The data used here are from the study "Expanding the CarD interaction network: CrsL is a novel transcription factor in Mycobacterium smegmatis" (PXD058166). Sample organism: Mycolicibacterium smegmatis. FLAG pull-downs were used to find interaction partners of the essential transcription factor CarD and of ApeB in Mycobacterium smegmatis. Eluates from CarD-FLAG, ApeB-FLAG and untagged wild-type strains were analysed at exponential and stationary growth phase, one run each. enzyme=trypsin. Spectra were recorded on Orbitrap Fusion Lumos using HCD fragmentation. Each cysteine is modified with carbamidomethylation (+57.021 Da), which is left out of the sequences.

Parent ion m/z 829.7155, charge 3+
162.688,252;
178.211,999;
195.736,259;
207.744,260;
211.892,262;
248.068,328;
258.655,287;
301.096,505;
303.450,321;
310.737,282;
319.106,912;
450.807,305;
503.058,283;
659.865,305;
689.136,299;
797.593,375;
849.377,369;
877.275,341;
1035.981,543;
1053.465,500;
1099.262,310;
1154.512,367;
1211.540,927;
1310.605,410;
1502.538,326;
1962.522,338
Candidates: {"CSAVDDLAMTLVGTGFSYSHEAR": 0.90}
PTMs: only the fixed ones; Formula: C105H163N29O37S2; Precursor error: +1.6 ppm; Share of listed intensity explained: 40%; Precursor neutral mass: 2486.125 Da; Residues whose order the peaks leave open: C1-S2, V4-L11, G15-F16, S17-R23
Interpreted peaks: b2+ 248.068 | b3-H2O+ 301.096 | b3+ 319.106 | y7+ 849.377 | y9+ 1053.465 | y10+ 1154.512 | y11+ 1211.540 | y12+ 1310.605